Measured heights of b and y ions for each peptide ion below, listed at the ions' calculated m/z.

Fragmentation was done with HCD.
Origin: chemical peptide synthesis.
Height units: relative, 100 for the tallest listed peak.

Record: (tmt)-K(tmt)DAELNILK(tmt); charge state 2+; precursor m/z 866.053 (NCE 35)
(376.276,100) = y1
(451.771,9) = b4++
(489.360,44) = y2
(508.313,8) = b5++
(565.335,56) = b6++
(587.428,35) = b1
(602.444,16) = y3
(621.877,20) = b7++
(678.419,5) = b8++
(702.455,73) = b2
(716.487,21) = y4
(773.492,12) = b3
(829.571,22) = y5
(902.535,43) = b4
(958.613,6) = y6
(1015.619,17) = b5
(1029.651,27) = y7
(1129.662,46) = b6
(1144.677,13) = y8
(1242.746,23) = b7
(1355.830,12) = b8

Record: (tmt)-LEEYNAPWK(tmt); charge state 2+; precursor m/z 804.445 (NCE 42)
(343.254,57) = b1
(376.276,95) = y1
(472.297,78) = b2
(562.355,22) = y2
(601.339,86) = b3
(659.408,100) = y3
(730.445,24) = y4
(764.403,39) = b4
(844.488,7) = y5
(878.446,72) = b5
(949.483,22) = b6
(1007.551,5) = y6
(1136.594,1) = y7

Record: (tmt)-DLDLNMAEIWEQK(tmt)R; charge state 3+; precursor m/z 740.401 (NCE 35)
(175.119,56) = y1
(266.692,7) = y2++
(330.721,27) = y3++
(345.197,60) = b1
(395.243,7) = y4++
(458.281,13) = b2
(488.282,26) = y5++
(544.824,60) = y6++
(573.308,100) = b3
(609.346,9) = y7++
(644.864,12) = y8++
(660.435,13) = y3
(686.392,26) = b4
(710.384,13) = y9++
(767.406,14) = y10++
(789.478,13) = y4
(800.435,80) = b5
(823.948,81) = y11++
(881.461,24) = y12++
(931.476,25) = b6
(938.003,46) = y13++
(975.557,29) = y5
(1002.513,23) = b7
(1023.043,35) = b13++
(1088.641,14) = y6
(1131.555,48) = b8
(1217.684,11) = y7
(1244.639,13) = b9
(1288.721,10) = y8

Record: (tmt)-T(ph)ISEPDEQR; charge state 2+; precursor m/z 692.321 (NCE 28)
(175.119,31) = y1
(303.178,95) = y2
(411.184,58) = b1
(432.220,100) = y3
(524.268,11) = b2
(547.247,3) = y4
(611.300,6) = b3
(740.343,51) = b4
(773.342,14) = y6
(860.374,30) = y7
(952.423,27) = b6
(973.458,39) = y8
(1081.465,15) = b7
(1209.524,4) = b8

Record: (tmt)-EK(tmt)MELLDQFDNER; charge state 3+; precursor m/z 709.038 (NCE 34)
(175.119,68) = y1
(304.162,6) = y2
(358.739,9) = b2++
(359.213,14) = b1
(418.204,74) = y3
(424.259,12) = b3++
(488.781,69) = b4++
(533.231,8) = y4
(545.323,44) = b5++
(601.865,32) = b6++
(659.378,100) = b7++
(680.300,12) = y5
(716.471,3) = b2
(723.407,24) = b8++
(796.942,7) = b9++
(808.358,38) = y6
(847.511,5) = b3
(854.455,25) = b10++
(923.385,16) = y7
(975.998,8) = b12++
(1036.469,8) = y8
(1149.553,6) = y9

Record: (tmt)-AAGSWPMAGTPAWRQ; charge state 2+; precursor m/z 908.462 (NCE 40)
(147.076,26) = y1
(301.207,100) = b1
(303.178,8) = y2
(372.244,37) = b2
(429.266,50) = b3
(516.298,91) = b4
(560.294,9) = y4
(657.347,20) = y5
(702.377,51) = b5
(815.416,15) = y7
(886.453,15) = y8
(930.471,14) = b7
(1058.529,19) = b9
(1114.546,38) = y10

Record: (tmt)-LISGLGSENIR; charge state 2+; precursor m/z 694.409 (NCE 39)
(175.119,62) = y1
(288.203,11) = y2
(343.254,100) = b1
(402.246,28) = y3
(456.338,33) = b2
(543.370,13) = b3
(600.392,20) = b4
(618.321,2) = y5
(675.342,9) = y6
(713.476,13) = b5
(770.497,12) = b6
(788.426,3) = y7
(845.448,9) = y8
(857.529,7) = b7
(932.480,22) = y9
(986.572,8) = b8
(1045.564,20) = y10
(1100.615,8) = b9
(1213.699,5) = b10

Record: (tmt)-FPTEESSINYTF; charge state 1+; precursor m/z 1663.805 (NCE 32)
(377.239,75) = b1
(474.291,4) = b2
(544.240,6) = y4
(575.339,11) = b3
(704.382,36) = b4
(833.424,56) = b5
(920.456,50) = b6
(1007.488,100) = b7
(1120.572,45) = b8
(1234.615,78) = b9
(1287.574,9) = y11
(1397.679,36) = b10
(1498.726,16) = b11

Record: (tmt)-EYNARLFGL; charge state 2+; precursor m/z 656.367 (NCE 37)
(132.102,19) = y1
(189.123,41) = y2
(336.192,26) = y3
(359.213,89) = b1
(432.232,100) = b5++
(449.276,2) = y4
(488.774,16) = b6++
(522.276,34) = b2
(562.309,17) = b7++
(590.819,20) = b8++
(605.377,9) = y5
(636.319,77) = b3
(676.414,16) = y6
(707.356,36) = b4
(790.457,14) = y7
(863.457,3) = b5
(953.520,41) = y8